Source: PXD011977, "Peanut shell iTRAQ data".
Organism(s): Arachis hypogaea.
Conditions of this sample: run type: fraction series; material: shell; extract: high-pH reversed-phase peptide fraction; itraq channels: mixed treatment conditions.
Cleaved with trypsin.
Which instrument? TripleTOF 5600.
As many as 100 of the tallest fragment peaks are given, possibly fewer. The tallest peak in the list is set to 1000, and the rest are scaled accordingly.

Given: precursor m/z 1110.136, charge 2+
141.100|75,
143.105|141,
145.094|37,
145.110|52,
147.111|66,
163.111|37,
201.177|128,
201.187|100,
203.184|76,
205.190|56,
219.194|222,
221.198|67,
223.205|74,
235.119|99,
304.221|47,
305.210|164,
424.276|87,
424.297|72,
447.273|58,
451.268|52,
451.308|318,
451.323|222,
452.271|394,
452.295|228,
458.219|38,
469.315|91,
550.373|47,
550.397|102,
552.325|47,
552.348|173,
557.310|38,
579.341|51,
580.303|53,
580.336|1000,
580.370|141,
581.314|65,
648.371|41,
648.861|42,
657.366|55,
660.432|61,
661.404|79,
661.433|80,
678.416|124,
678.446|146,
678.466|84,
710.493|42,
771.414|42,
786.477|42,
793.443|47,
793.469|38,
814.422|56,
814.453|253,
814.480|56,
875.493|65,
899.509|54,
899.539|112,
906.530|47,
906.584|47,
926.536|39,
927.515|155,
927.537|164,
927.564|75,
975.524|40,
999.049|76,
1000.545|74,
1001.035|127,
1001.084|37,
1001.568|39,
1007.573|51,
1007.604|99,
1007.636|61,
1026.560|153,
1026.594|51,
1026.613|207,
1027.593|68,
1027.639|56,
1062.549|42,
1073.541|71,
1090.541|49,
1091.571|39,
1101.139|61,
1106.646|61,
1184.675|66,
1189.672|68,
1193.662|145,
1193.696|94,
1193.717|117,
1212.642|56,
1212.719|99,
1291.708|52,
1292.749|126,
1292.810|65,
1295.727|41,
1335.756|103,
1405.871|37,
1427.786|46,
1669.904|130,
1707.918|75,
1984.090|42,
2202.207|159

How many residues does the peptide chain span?
13 residues long.

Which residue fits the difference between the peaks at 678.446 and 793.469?
They sit 115.023 apart, and that matches aspartate (D) (residue mass 115.027).

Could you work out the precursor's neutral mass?
In daltons, 2218.257, from (m/z − 1.00728) × 2.

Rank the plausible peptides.
1. (+304.21)-FQPHLVWTLDQVK(+304.21) (0.99)

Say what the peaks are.
580.336: b2, 452.271: b1, 814.453: b4, 451.323: y1, 1026.613: b6, 552.348: a2, 305.210: cleaved tag, 927.537: b5, 678.446: y3, 1669.904: b11, 1292.749: y8, 899.539: a5, 550.397: y2, 1007.604: y6, 1212.719: b7, 1193.696: y7, 424.276: a1, 661.404: y3-NH3, 1184.675: a7, 875.493: y12-H2O++, 1101.139: precursor-H2O++, 660.432: y3-H2O, 447.273: internal-PHLV, 657.366: b8++, 906.530: y5, 771.414: b10++, 648.861: b8-NH3++, 648.371: b8-H2O++, 1295.727: b8-H2O, 458.219: internal-TLDQ, 793.469: y4, 1405.871: y9

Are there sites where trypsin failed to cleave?
None present.